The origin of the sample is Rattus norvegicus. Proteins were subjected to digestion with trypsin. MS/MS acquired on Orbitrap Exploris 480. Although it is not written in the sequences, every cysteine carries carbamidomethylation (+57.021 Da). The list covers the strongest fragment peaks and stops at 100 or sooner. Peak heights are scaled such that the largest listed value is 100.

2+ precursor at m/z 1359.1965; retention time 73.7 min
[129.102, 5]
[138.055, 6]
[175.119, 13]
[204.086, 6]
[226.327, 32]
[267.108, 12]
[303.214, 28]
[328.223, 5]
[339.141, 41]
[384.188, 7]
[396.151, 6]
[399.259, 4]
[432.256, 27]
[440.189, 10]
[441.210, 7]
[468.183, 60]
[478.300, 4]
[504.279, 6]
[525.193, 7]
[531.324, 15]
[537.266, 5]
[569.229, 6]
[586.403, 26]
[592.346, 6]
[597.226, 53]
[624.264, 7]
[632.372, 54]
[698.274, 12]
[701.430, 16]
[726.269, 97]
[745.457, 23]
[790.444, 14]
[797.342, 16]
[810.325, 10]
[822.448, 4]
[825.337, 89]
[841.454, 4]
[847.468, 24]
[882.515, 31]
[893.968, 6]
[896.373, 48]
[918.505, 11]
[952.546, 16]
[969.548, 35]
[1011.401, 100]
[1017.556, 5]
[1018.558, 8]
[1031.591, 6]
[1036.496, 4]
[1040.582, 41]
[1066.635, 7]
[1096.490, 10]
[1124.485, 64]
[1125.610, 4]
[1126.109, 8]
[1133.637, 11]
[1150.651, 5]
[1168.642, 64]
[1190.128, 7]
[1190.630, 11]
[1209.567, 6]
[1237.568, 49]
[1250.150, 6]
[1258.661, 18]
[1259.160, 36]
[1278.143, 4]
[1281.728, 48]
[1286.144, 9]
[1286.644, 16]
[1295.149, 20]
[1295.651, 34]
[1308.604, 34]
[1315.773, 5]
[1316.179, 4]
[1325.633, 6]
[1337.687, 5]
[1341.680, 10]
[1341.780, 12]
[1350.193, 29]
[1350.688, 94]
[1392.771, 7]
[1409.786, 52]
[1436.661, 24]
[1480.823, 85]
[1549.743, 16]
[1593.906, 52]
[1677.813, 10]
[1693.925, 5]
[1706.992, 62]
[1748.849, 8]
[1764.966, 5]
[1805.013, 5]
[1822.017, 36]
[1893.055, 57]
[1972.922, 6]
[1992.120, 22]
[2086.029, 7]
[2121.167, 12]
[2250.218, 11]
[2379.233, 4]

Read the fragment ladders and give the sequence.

For precursor m/z 1359.1965 and charge 2+: neutral mass 2716.378 Da.

y ions in order from the C-terminus, measured from water plus a proton (19.018):
y2 303.214: +284.196 = tentatively K + R, order unknown
y3 432.256: +129.042 = E
y4 531.324: +99.068 = V
y5 632.372: +101.048 = T
y6 745.457: +113.085 = L/I
y7 882.515: +137.058 = H
y8 969.548: +87.033 = S
y9 1040.582: +71.034 = A
y10 1168.642: +128.060 = Q
y11 1281.728: +113.086 = L/I
y12 1409.786: +128.058 = Q
y13 1480.823: +71.037 = A
y14 1593.906: +113.083 = L/I
y15 1706.992: +113.086 = L/I
y16 1822.017: +115.025 = D
y17 1893.055: +71.038 = A
y18 1992.120: +99.065 = V
y19 2121.167: +129.047 = E
y20 2250.218: +129.051 = E
Interval from the last y ion to the full peptide (MH+): 467.17 = a stretch that the mass alone does not identify

b series, read from the N-terminus, starting from a proton (1.007):
b? 339.141: +338.134 = a stretch that the mass alone does not identify
b? 468.183: +129.042 = E
b? 597.226: +129.043 = E
b? 726.269: +129.043 = E
b? 825.337: +99.068 = V
b? 896.373: +71.036 = A
b? 1011.401: +115.028 = D
b? 1124.485: +113.084 = L/I
b? 1237.568: +113.083 = L/I
b? 1308.604: +71.036 = A
b? 1436.661: +128.057 = Q
b? 1549.743: +113.082 = L/I
b? 1677.813: +128.070 = Q
b? 1748.849: +71.036 = A
b? 1972.922: +224.073 = tentatively H + S, order unknown

Reading, N- to C-terminus: [gap 338.134]EEEVADLLAQLQASHLTVE[gap 284.196] (unresolved stretches are given as masses). Each L may be isoleucine.

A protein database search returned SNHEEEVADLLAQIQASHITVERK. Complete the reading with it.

338.134 = SNH (calculated 338.134)
284.196 = RK (calculated 284.196)
The whole peptide comes to 2716.378 Da, against 2716.378 measured.

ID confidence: 99%
Peak assignments:
m/z 303.214: y2
m/z 432.256: y3
m/z 531.324: y4
m/z 632.372: y5
m/z 745.457: y6
m/z 882.515: y7
m/z 969.548: y8
m/z 1040.582: y9
m/z 1168.642: y10
m/z 1281.728: y11
m/z 1409.786: y12
m/z 1480.823: y13
m/z 1593.906: y14
m/z 1706.992: y15
m/z 1822.017: y16
m/z 1893.055: y17
m/z 1992.120: y18
m/z 2121.167: y19
m/z 2250.218: y20
m/z 1125.610: y20++
m/z 2379.233: y21
m/z 1190.128: y21++
m/z 1258.661: y22++
m/z 339.141: b3
m/z 468.183: b4
m/z 597.226: b5
m/z 726.269: b6
m/z 825.337: b7
m/z 896.373: b8
m/z 1011.401: b9
m/z 1124.485: b10
m/z 1237.568: b11
m/z 1308.604: b12
m/z 1436.661: b13
m/z 1549.743: b14
m/z 1677.813: b15
m/z 1748.849: b16
m/z 1972.922: b18
m/z 2086.029: b19
m/z 1286.144: b23++
m/z 129.102: y1-H2O
m/z 1392.771: y12-NH3
m/z 1250.150: y22-NH3++
m/z 440.189: a4
m/z 569.229: a5
m/z 698.274: a6
m/z 797.342: a7
m/z 1096.490: a10
m/z 1209.567: a11
m/z 1350.193: p-H2O++
m/z 1350.688: p-NH3++
m/z 267.108: internal-HE
m/z 396.151: internal-HEE
m/z 525.193: internal-HEEE
m/z 1126.109: y20++ 13C
m/z 1190.630: y21++ 13C
m/z 1259.160: y22++ 13C
m/z 1286.644: b23++ 13C